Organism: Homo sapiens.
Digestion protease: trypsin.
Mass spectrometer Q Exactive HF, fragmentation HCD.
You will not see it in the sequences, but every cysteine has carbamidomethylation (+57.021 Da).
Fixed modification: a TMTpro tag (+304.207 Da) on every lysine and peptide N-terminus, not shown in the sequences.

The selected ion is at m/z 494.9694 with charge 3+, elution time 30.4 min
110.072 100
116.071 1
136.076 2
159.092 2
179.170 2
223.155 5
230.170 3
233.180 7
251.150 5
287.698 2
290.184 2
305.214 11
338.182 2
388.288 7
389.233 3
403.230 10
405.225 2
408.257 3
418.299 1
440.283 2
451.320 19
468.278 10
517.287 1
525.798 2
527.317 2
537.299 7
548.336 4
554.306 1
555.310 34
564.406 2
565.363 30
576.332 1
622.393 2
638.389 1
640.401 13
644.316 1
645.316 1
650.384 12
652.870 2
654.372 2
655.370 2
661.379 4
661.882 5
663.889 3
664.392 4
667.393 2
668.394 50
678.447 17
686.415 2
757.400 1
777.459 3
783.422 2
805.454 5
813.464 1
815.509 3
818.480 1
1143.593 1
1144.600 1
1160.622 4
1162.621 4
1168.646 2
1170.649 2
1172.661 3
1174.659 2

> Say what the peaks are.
{"451.320": "y1", "565.363": "y2", "678.447": "y3", "815.509": "y4", "408.257": "y4++", "468.278": "b1", "555.310": "b2", "668.394": "b3", "805.454": "b4", "403.230": "b4++", "548.336": "y2-NH3", "537.299": "b2-H2O", "650.384": "b3-H2O", "440.283": "a1", "527.317": "a2", "640.401": "a3", "777.459": "a4", "223.155": "int. LH-CO", "251.150": "int. LH", "338.182": "int. SLH", "110.072": "imm(H)", "136.076": "imm(Y)", "305.214": "intact tag"}

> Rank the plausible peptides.
YSLHLNK
ID confidence: 99%

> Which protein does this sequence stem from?
Zinc finger protein 114 (ZNF114, Q8NC26), residues 343 to 349.

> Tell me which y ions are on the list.
y1, y2, y3 and y4.